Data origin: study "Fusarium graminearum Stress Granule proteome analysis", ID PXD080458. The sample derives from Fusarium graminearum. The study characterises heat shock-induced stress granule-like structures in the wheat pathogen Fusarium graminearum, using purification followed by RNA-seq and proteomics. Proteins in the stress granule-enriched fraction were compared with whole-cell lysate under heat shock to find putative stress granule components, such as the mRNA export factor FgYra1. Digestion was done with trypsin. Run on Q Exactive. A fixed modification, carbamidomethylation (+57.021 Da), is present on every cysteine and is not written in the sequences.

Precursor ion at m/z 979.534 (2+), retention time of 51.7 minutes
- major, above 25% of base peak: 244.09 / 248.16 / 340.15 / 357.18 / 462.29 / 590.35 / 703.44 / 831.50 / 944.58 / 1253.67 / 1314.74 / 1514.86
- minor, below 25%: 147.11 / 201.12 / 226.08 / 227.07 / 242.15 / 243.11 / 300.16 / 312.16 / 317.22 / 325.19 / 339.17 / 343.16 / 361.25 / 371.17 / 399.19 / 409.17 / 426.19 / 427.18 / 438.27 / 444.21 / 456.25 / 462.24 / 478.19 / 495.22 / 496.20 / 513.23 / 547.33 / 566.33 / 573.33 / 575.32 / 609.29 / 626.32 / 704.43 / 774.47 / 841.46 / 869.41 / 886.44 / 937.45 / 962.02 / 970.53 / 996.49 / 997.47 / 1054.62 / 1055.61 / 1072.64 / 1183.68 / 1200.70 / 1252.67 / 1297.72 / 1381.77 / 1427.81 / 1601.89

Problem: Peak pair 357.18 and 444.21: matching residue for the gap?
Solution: That is a gap of 87.03, so it matches serine (S) (residue mass 87.03).

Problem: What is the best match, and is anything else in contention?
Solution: QDLSSLNQQIGALQTITK, probability 99%

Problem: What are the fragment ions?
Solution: 147.11 [y1], 201.12 [LS internal], 226.08 [b2-H2O], 227.07 [b2-NH3], 242.15 [QI internal], 243.11 [NQ internal], 244.09 [b2], 248.16 [y2], 339.17 [b3-H2O], 340.15 [b3-NH3], 357.18 [b3], 361.25 [y3], 371.17 [NQQ internal], 426.19 [b4-H2O], 427.18 [b4-NH3], 444.21 [b4], 462.29 [y4], 513.23 [b5-H2O], 573.33 [y5-NH3], 590.35 [y5], 626.32 [b6-H2O], 703.44 [y6], 774.47 [y7], 831.50 [y8], 869.41 [b8-NH3], 886.44 [b8], 944.58 [y9], 970.53 [p-H2O++], 996.49 [b9-H2O], 997.47 [b9-NH3], 1054.62 [y10-H2O], 1055.61 [y10-NH3], 1072.64 [y10], 1183.68 [y11-NH3], 1200.70 [y11], 1297.72 [y12-NH3], 1314.74 [y12], 1514.86 [y14], 1601.89 [y15]

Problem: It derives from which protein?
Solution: t-SNARE coiled-coil homology domain-containing protein (FUG_LOCUS251640, A0A2H3GW68, Gibberella zeae), residues 105 to 122.

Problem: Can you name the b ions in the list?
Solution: b2, b3, b4 and b8.